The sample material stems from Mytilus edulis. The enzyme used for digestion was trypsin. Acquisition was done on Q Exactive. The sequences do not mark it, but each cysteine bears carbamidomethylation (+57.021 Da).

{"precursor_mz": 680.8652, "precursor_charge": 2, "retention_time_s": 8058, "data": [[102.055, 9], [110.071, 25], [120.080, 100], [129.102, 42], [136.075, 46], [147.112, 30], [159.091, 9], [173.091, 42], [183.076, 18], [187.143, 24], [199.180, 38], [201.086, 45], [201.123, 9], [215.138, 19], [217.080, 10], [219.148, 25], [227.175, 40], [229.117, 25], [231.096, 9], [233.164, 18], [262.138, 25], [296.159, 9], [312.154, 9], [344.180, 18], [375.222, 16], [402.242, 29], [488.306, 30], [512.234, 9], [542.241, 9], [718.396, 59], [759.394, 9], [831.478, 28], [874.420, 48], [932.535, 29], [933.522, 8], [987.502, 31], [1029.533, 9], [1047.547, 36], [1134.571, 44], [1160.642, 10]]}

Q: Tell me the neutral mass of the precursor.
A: Subtract 1.00728 from the m/z and multiply the result by 2: 1359.716 Da.

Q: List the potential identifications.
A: EALDTITELLDK (prob. 99%)

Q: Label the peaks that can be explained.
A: {"y(1)": 147.112, "y(2)": 262.138, "y(3)": 375.222, "y(4)": 488.306, "y(6)": 718.396, "y(7)": 831.478, "y(9)": 1047.547, "y(10)": 1160.642, "b(2)": 201.086, "y(1)-H2O": 129.102, "y(9)-H2O": 1029.533, "b(2)-H2O": 183.076, "b(3)-H2O": 296.159, "b(5)-H2O": 512.234, "a(1)": 102.055, "a(2)": 173.091, "internal-ITE": 344.180}

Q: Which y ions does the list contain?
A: y1, y2, y3, y4, y6, y7, y9 and y10.

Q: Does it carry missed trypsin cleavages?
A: Missed sites: 0.